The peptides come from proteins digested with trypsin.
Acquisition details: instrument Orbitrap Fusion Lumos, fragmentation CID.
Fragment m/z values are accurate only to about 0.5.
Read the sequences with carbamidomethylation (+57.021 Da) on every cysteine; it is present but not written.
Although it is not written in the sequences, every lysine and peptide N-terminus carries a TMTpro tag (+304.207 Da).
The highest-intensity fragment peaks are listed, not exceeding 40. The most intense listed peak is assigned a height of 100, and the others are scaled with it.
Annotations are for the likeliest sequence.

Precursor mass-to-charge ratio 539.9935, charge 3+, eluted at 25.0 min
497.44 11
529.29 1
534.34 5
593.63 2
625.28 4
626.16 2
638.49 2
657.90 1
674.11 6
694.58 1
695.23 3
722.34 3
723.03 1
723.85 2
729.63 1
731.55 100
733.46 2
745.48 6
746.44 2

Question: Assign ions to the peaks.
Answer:
625.28	y6
497.44	b3++ +QQK
638.49	b6++ +PGQ
674.11	b7++ +A
722.34	b8++ +P
626.16	y6 13C

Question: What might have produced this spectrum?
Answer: QQKPGQAPR
Est. probability: 99%
Close rivals: none found

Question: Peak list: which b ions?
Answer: b3, b6, b7 and b8.